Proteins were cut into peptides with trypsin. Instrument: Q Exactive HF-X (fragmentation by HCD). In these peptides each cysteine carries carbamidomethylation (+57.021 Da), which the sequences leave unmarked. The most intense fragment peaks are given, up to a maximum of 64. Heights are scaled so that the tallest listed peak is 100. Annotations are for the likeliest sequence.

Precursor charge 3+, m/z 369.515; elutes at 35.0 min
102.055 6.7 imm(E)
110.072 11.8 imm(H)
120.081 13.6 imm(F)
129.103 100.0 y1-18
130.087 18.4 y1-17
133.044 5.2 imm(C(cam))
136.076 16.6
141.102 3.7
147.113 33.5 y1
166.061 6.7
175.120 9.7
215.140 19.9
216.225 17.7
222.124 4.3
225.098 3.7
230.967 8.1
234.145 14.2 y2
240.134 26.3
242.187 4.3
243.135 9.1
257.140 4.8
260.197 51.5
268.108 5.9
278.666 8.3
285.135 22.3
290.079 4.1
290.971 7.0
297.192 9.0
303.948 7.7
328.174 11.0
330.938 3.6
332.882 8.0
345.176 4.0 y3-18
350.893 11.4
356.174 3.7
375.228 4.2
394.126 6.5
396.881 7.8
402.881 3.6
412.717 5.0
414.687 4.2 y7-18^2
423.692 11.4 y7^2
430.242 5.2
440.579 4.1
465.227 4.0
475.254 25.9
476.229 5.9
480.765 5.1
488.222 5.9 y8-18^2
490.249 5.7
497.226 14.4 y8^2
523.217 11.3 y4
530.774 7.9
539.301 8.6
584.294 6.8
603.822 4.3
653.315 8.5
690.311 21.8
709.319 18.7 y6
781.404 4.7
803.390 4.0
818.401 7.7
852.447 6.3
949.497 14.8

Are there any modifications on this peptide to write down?
No modifications to list.

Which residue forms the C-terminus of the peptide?
It is lysine (K).

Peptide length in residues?
A total of 9 residues.

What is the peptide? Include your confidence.
1. LFHSVCESK (99%)

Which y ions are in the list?
y1, y2, y4, y6, y7 and y8.

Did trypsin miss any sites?
None present.

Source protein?
N-alpha-acetyltransferase 15, NatA auxiliary subunit (Naa15, Q80UM3), residues 715 to 723.

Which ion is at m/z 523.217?
The signal at m/z 523.217 corresponds to y4, namely the last 4 residues (CESK), charge 1+.